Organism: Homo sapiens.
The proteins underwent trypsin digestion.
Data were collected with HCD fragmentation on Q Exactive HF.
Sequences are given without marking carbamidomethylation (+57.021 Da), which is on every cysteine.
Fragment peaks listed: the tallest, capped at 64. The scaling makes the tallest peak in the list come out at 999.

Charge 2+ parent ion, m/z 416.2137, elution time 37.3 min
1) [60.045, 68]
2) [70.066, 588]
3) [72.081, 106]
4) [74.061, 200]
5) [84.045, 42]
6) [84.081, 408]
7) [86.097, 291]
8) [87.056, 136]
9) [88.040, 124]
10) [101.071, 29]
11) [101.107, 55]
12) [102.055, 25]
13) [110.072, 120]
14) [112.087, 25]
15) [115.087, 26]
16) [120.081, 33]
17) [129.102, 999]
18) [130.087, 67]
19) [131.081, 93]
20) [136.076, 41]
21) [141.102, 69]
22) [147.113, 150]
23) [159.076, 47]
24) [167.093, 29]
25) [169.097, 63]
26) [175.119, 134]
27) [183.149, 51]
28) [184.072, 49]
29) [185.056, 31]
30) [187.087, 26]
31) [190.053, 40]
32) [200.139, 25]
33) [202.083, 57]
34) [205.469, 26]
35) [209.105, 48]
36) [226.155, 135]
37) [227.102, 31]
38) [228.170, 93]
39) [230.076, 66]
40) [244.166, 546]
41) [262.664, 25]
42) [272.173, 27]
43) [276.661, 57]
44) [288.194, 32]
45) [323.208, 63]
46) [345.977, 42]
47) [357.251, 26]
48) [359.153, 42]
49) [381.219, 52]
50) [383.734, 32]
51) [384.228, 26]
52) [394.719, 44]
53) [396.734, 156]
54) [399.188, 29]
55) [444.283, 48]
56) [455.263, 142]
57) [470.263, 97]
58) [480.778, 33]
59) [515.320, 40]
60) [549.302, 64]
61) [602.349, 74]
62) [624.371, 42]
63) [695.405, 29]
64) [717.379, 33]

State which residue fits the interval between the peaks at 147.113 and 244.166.
Here the gap is 97.053, a match for proline (P) with its residue mass of 97.053.

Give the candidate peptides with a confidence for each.
NDSASLPK
How sure: near certain

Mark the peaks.
mz,ion
60.045,immonium S
70.066,immonium P
84.081,immonium K-NH3
86.097,immonium L/I
87.056,a1+
88.040,immonium D
101.107,immonium K
129.102,y1-H2O+
130.087,y1-NH3+
147.113,y1+
202.083,a2+
226.155,y2-H2O+
230.076,b2+
244.166,y2+
357.251,y3+
444.283,y4+
515.320,y5+
602.349,y6+
717.379,y7+

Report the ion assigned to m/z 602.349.
The identity of the m/z 602.349 peak is y6+: the last 6 residues (SASLPK), charge 1+.

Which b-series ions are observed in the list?
b2.

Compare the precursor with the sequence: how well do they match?
Referenced to the computed m/z of 416.2140, the error is -0.7 ppm.